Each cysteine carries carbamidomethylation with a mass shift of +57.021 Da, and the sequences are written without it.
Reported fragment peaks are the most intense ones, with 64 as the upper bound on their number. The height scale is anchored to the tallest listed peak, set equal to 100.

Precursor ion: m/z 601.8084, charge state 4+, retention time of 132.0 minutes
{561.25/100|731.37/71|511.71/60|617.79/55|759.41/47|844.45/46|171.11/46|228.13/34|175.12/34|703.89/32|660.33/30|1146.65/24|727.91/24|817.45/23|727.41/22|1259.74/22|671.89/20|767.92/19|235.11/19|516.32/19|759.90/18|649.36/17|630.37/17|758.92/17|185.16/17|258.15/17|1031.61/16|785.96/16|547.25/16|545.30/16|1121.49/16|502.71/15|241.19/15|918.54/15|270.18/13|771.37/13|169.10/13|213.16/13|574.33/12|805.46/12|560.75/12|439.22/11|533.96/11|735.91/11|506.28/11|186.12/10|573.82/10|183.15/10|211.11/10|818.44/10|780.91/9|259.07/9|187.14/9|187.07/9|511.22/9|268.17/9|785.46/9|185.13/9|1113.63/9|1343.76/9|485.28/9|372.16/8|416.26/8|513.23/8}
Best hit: HIN[+0.9840]THSDSEVLLNVLADELQR [0.75]
Fragment matches:
561.25 → b10(2+)
731.37 → y6
511.71 → b9(2+)
617.79 → b11(2+)
844.45 → y7
175.12 → y1
660.33 → y5
545.30 → y4
1121.49 → b10
502.71 → b9-H2O(2+)
416.26 → y3

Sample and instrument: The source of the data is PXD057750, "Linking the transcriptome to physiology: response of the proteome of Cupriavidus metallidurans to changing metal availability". Derived from Cupriavidus metallidurans CH34. Sample details: medium: Tris-buffered mineral salt medium with sodium gluconate. The peptides result from digestion with trypsin. Instrument = Orbitrap Exploris 480; fragmentation = HCD.